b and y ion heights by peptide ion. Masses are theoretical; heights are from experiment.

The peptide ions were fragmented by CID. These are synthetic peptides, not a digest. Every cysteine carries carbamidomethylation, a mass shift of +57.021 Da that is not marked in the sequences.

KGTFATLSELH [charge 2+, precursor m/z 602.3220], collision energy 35
1. {186.12, 1.1} [b(2)]
2. {253.14, 1.0} [b(5)++]
3. {269.16, 20.4} [y(2)]
4. {287.17, 1.4} [b(3)]
5. {350.19, 0.1} [y(6)++]
6. {360.21, 0.1} [b(7)++]
7. {398.20, 3.4} [y(3)]
8. {434.24, 2.8} [b(4)]
9. {459.24, 0.4} [y(8)++]
10. {468.25, 0.6} [b(9)++]
11. {485.24, 13.4} [y(4)]
12. {505.28, 6.3} [b(5)]
13. {538.27, 0.4} [y(10)++]
14. {606.32, 0.3} [b(6)]
15. {699.37, 16.0} [y(6)]
16. {719.41, 10.2} [b(7)]
17. {770.40, 12.7} [y(7)]
18. {806.44, 5.3} [b(8)]
19. {917.47, 16.7} [y(8)]
20. {935.48, 45.2} [b(9)]
21. {1018.52, 5.9} [y(9)]
22. {1048.57, 100.0} [b(10)]
23. {1075.54, 24.5} [y(10)]

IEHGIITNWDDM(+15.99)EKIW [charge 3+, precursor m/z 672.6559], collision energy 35
1. {205.10, 3.8} [y(1)]
2. {219.11, 0.1} [b(4)++]
3. {243.13, 0.1} [b(2)]
4. {275.65, 0.1} [b(5)++]
5. {288.16, 0.1} [y(4)++]
6. {318.18, 2.1} [y(2)]
7. {332.19, 0.1} [b(6)++]
8. {361.68, 0.3} [y(5)++]
9. {380.19, 0.2} [b(3)]
10. {419.19, 1.2} [y(6)++]
11. {437.21, 0.1} [b(4)]
12. {439.74, 0.5} [b(8)++]
13. {446.28, 1.0} [y(3)]
14. {476.71, 0.9} [y(7)++]
15. {532.78, 1.5} [b(9)++]
16. {550.30, 1.5} [b(5)]
17. {569.75, 2.3} [y(8)++]
18. {575.32, 1.4} [y(4)]
19. {590.29, 5.2} [b(10)++]
20. {626.77, 0.7} [y(9)++]
21. {647.81, 1.4} [b(11)++]
22. {663.38, 1.8} [b(6)]
23. {677.29, 0.1} [y(10)++]
24. {721.32, 0.9} [b(12)++]
25. {722.35, 1.4} [y(5)]
26. {733.83, 1.3} [y(11)++]
27. {764.43, 0.7} [b(7)]
28. {785.85, 2.5} [b(13)++]
29. {790.38, 0.3} [y(12)++]
30. {837.38, 3.4} [y(6)]
31. {849.89, 20.5} [b(14)++]
32. {878.47, 3.1} [b(8)]
33. {887.42, 0.5} [y(14)++]
34. {906.44, 100.0} [b(15)++]
35. {952.41, 4.1} [y(7)]
36. {1064.55, 0.9} [b(9)]
37. {1138.49, 0.7} [y(8)]
38. {1179.58, 0.6} [b(10)]
39. {1252.53, 0.1} [y(9)]
40. {1294.61, 0.2} [b(11)]
41. {1353.58, 0.1} [y(10)]
42. {1441.64, 0.1} [b(12)]
43. {1570.68, 0.1} [b(13)]

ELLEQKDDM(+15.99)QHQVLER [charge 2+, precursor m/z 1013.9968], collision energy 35
1. {356.22, 6.3} [b(3)]
2. {417.25, 38.9} [y(3)]
3. {485.26, 4.7} [b(4)]
4. {486.24, 6.9} [b(8)++]
5. {516.31, 64.9} [y(4)]
6. {644.37, 65.4} [y(5)]
7. {707.84, 16.2} [y(11)++]
8. {741.41, 35.2} [b(6)]
9. {781.43, 96.5} [y(6)]
10. {836.39, 13.1} [y(13)++]
11. {856.44, 46.9} [b(7)]
12. {892.93, 40.6} [y(14)++]
13. {909.49, 19.0} [y(7)]
14. {926.94, 10.3} [b(15)++]
15. {949.48, 47.6} [y(15)++]
16. {971.47, 100.0} [b(8)]
17. {1056.53, 81.4} [y(8)]
18. {1171.55, 59.1} [y(9)]
19. {1246.56, 9.8} [b(10)]
20. {1286.58, 44.6} [y(10)]
21. {1383.62, 12.5} [b(11)]
22. {1414.67, 31.3} [y(11)]
23. {1511.68, 22.5} [b(12)]
24. {1610.75, 12.8} [b(13)]
25. {1723.83, 6.8} [b(14)]
26. {1852.87, 22.9} [b(15)]

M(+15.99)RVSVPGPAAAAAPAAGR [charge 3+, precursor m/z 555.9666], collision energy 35
1. {175.12, 3.8} [y(1)]
2. {202.11, 0.3} [b(3)++]
3. {232.14, 3.0} [y(2)]
4. {236.14, 3.0} [y(5)++]
5. {271.66, 2.6} [y(6)++]
6. {295.16, 1.4} [b(5)++]
7. {303.18, 2.4} [y(3)]
8. {304.14, 1.3} [b(2)]
9. {307.17, 0.3} [y(7)++]
10. {342.69, 1.8} [y(8)++]
11. {343.69, 1.6} [b(6)++]
12. {372.20, 1.0} [b(7)++]
13. {374.21, 1.9} [y(4)]
14. {378.21, 2.2} [y(9)++]
15. {403.21, 0.7} [b(3)]
16. {456.24, 17.1} [b(9)++]
17. {462.26, 5.9} [y(11)++]
18. {471.27, 95.6} [y(5)]
19. {490.24, 3.8} [b(4)]
20. {491.76, 63.5} [b(10)++]
21. {527.28, 75.2} [b(11)++]
22. {539.29, 32.0} [y(13)++]
23. {542.30, 52.7} [y(6)]
24. {562.80, 33.7} [b(12)++]
25. {588.83, 1.8} [y(14)++]
26. {589.31, 59.6} [b(5)]
27. {598.32, 100.0} [b(13)++]
28. {613.34, 50.4} [y(7)]
29. {632.34, 2.1} [y(15)++]
30. {646.84, 5.8} [b(14)++]
31. {681.88, 7.3} [y(16)++]
32. {682.36, 11.1} [b(15)++]
33. {684.38, 22.4} [y(8)]
34. {686.37, 3.7} [b(6)]
35. {717.88, 7.0} [b(16)++]
36. {743.39, 3.3} [b(7)]
37. {746.39, 2.9} [b(17)++]
38. {755.42, 10.6} [y(9)]
39. {759.93, 4.0} [y(17)++]
40. {826.45, 2.2} [y(10)]
41. {840.44, 1.0} [b(8)]
42. {911.48, 2.6} [b(9)]
43. {923.51, 0.7} [y(11)]
44. {980.53, 0.5} [y(12)]
45. {982.51, 2.7} [b(10)]
46. {1053.55, 0.3} [b(11)]
47. {1124.59, 0.2} [b(12)]
48. {1195.63, 1.4} [b(13)]

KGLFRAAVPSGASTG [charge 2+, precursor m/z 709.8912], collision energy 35
1. {264.12, 0.5} [y(3)]
2. {299.21, 1.3} [b(3)]
3. {335.16, 0.4} [y(4)]
4. {392.18, 1.5} [y(5)]
5. {422.26, 0.7} [b(8)++]
6. {446.28, 0.4} [b(4)]
7. {479.21, 4.4} [y(6)]
8. {487.26, 2.9} [y(11)++]
9. {514.31, 4.1} [b(10)++]
10. {542.82, 8.8} [b(11)++]
11. {576.26, 76.4} [y(7)]
12. {578.34, 30.0} [b(12)++]
13. {602.38, 5.5} [b(5)]
14. {617.33, 22.8} [y(13)++]
15. {621.85, 18.6} [b(13)++]
16. {645.84, 5.8} [y(14)++]
17. {672.38, 42.3} [b(14)++]
18. {673.41, 24.4} [b(6)]
19. {675.33, 9.3} [y(8)]
20. {744.45, 9.1} [b(7)]
21. {746.37, 1.6} [y(9)]
22. {817.41, 1.9} [y(10)]
23. {843.52, 100.0} [b(8)]
24. {940.57, 4.0} [b(9)]
25. {973.51, 2.1} [y(11)]
26. {1027.60, 2.6} [b(10)]
27. {1084.63, 15.3} [b(11)]
28. {1120.57, 2.1} [y(12)]
29. {1155.66, 3.6} [b(12)]
30. {1233.66, 0.9} [y(13)]
31. {1242.70, 0.4} [b(13)]
32. {1290.68, 6.0} [y(14)]

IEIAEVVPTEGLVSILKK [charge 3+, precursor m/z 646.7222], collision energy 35
1. {243.13, 14.6} [b(2)]
2. {251.19, 0.3} [y(4)++]
3. {275.21, 0.4} [y(2)]
4. {344.24, 0.4} [y(6)++]
5. {356.22, 5.4} [b(3)]
6. {388.29, 1.1} [y(3)]
7. {427.26, 3.1} [b(4)]
8. {429.29, 1.1} [y(8)++]
9. {501.38, 1.2} [y(4)]
10. {544.34, 1.5} [y(10)++]
11. {556.30, 5.2} [b(5)]
12. {588.41, 1.8} [y(5)]
13. {592.87, 5.2} [y(11)++]
14. {655.37, 1.4} [b(6)]
15. {687.48, 0.9} [y(6)]
16. {691.93, 17.8} [y(13)++]
17. {754.43, 1.8} [b(7)]
18. {756.46, 27.6} [y(14)++]
19. {791.97, 26.7} [y(15)++]
20. {800.56, 1.0} [y(7)]
21. {848.52, 100.0} [y(16)++]
22. {851.49, 1.1} [b(8)]
23. {857.58, 5.3} [y(8)]
24. {896.53, 1.5} [b(17)++]
25. {913.04, 8.7} [y(17)++]
26. {952.53, 3.6} [b(9)]
27. {986.62, 0.3} [y(9)]
28. {1081.58, 0.5} [b(10)]
29. {1087.67, 0.7} [y(10)]
30. {1138.60, 0.4} [b(11)]
31. {1184.72, 1.8} [y(11)]
32. {1251.68, 0.1} [b(12)]
33. {1283.79, 0.2} [y(12)]
34. {1382.86, 0.1} [y(13)]
35. {1437.78, 0.1} [b(14)]
36. {1550.87, 0.1} [b(15)]

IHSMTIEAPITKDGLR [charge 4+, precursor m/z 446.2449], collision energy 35
1. {173.12, 1.0} [y(3)++]
2. {175.12, 0.5} [y(1)]
3. {230.47, 0.3} [y(6)+++]
4. {230.63, 0.3} [y(4)++]
5. {235.12, 1.6} [b(4)++]
6. {251.15, 0.9} [b(2)]
7. {268.16, 0.5} [y(7)+++]
8. {285.64, 4.3} [b(5)++]
9. {288.20, 0.5} [y(2)]
10. {294.68, 1.6} [y(5)++]
11. {300.52, 11.7} [y(8)+++]
12. {324.19, 3.9} [y(9)+++]
13. {338.18, 0.4} [b(3)]
14. {342.18, 19.1} [b(6)++]
15. {345.20, 3.3} [y(6)++]
16. {345.22, 3.3} [y(3)]
17. {367.21, 11.7} [y(10)+++]
18. {401.74, 2.5} [y(7)++]
19. {404.90, 20.2} [y(11)+++]
20. {406.70, 9.8} [b(7)++]
21. {441.58, 0.4} [b(12)+++]
22. {442.22, 0.1} [b(8)++]
23. {460.25, 1.7} [y(4)]
24. {469.22, 2.3} [b(4)]
25. {482.27, 0.4} [y(13)+++]
26. {485.79, 36.8} [y(9)++]
27. {490.75, 0.7} [b(9)++]
28. {511.28, 1.0} [y(14)+++]
29. {536.62, 0.7} [b(15)+++]
30. {547.29, 1.5} [b(10)++]
31. {550.31, 100.0} [y(10)++]
32. {556.96, 0.7} [y(15)+++]
33. {570.27, 23.8} [b(5)]
34. {588.35, 2.4} [y(5)]
35. {597.81, 0.5} [b(11)++]
36. {606.85, 16.4} [y(11)++]
37. {657.37, 3.3} [y(12)++]
38. {683.35, 6.2} [b(6)]
39. {689.39, 3.0} [y(6)]
40. {719.37, 0.4} [b(13)++]
41. {747.88, 0.1} [b(14)++]
42. {766.41, 0.1} [y(14)++]
43. {802.48, 0.3} [y(7)]
44. {804.43, 0.1} [b(15)++]
45. {812.40, 1.5} [b(7)]
46. {834.94, 0.1} [y(15)++]
47. {883.43, 0.7} [b(8)]
48. {899.53, 0.1} [y(8)]
49. {970.57, 0.1} [y(9)]
50. {1099.61, 0.1} [y(10)]

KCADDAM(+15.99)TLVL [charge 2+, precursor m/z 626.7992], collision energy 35
1. {231.17, 5.1} [y(2)]
2. {289.13, 0.2} [b(2)]
3. {331.13, 0.1} [b(6)++]
4. {344.25, 0.3} [y(3)]
5. {360.17, 0.8} [b(3)]
6. {404.65, 0.2} [b(7)++]
7. {445.30, 1.0} [y(4)]
8. {455.18, 1.4} [b(8)++]
9. {475.20, 2.2} [b(4)]
10. {511.72, 26.0} [b(9)++]
11. {561.25, 100.0} [b(10)++]
12. {590.22, 1.8} [b(5)]
13. {592.34, 0.9} [y(5)]
14. {661.26, 1.5} [b(6)]
15. {663.37, 0.7} [y(6)]
16. {778.40, 0.2} [y(7)]
17. {808.30, 2.9} [b(7)]
18. {893.43, 0.3} [y(8)]
19. {909.34, 2.7} [b(8)]
20. {964.47, 0.2} [y(9)]
21. {1022.43, 22.6} [b(9)]
22. {1121.50, 1.5} [b(10)]
23. {1124.50, 0.3} [y(10)]